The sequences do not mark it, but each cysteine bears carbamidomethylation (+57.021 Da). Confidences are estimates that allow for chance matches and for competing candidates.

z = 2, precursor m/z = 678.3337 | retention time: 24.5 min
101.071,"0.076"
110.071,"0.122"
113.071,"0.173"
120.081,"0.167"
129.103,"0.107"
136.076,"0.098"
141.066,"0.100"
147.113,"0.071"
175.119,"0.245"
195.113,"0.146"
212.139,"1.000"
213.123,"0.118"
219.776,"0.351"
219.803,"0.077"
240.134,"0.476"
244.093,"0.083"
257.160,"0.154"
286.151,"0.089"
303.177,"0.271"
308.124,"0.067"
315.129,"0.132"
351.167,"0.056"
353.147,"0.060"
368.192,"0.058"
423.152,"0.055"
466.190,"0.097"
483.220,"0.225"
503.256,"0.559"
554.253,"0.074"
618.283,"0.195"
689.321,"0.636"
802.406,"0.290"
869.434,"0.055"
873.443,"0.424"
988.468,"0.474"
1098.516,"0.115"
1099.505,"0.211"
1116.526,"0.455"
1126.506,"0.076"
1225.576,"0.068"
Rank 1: (+26)-NVQDAIADAEQR
Assignment confidence: 70%
Peak annotations: 101.071 Imm-Q, 113.071 a1, 141.066 b1, 175.119 y1, 212.139 a2, 240.134 b2, 244.093 internal QD, 286.151 y2-NH3, 303.177 y2, 315.129 internal QDA, 351.167 b3-NH3, 368.192 b3, 466.190 b4-NH3, 483.220 b4, 503.256 y4, 554.253 b5, 618.283 y5, 689.321 y6, 802.406 y7, 873.443 y8, 988.468 y9, 1098.516 y10-H2O, 1099.505 y10-NH3, 1116.526 y10

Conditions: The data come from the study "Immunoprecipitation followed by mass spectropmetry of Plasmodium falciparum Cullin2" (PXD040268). Organism of origin: Plasmodium falciparum 3D7. Experimental condition: material: asexual blood-stage parasites (saponin-isolated); extract: anti-HA immunoprecipitate. Digest: trypsin. The measurements used Q Exactive HF as the mass spectrometer and HCD for fragmentation.